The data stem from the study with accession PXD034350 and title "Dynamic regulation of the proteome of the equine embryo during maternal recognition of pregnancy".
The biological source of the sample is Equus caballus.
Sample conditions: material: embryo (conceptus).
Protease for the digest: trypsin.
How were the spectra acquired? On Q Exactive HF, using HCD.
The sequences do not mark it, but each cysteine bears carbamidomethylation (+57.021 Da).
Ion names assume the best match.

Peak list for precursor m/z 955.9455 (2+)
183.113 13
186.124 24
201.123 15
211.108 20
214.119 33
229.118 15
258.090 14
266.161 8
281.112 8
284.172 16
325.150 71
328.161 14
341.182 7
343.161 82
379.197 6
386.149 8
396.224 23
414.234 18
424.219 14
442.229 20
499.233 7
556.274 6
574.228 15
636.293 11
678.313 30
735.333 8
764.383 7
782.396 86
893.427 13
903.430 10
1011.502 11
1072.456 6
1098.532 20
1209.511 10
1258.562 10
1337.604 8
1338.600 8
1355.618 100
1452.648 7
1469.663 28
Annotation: y(2) 284.17 | y(6) 782.40 | y(8) 1011.50 | y(9) 1098.53 | y(10) 1258.56 | y(11) 1355.62 | y(11)++ 678.31 | y(12) 1469.66 | y(12)++ 735.33 | b(2) 229.12 | b(3) 343.16 | b(4) 442.23 | b(5) 556.27 | y(2)-H2O 266.16 | y(7)-NH3 893.43 | y(11)-H2O 1337.60 | y(11)-NH3 1338.60 | b(2)-H2O 211.11 | b(3)-H2O 325.15 | b(4)-H2O 424.22 | b(6)-NH3 636.29 | b(11)-NH3 1209.51 | a(2) 201.12 | a(4) 414.23 | internal-VN-CO 186.12 | internal-VN 214.12 | internal-PC 258.09 | internal-NVN 328.16 | internal-QPC 386.15 | internal-PCQL 499.23 | internal-PCSTQ 574.23
Putative IDs:
1) EVNVNPCSTQPCQLHK (firm, 99%)
Bond coverage: 9 of 15; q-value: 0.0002; Source protein: NPC intracellular cholesterol transporter 2 (NPC2, F7CIW5); Protein's organism: Equus caballus; Stretches of unproven order: E1-V2, T9-Q10, P11-L14, H15-K16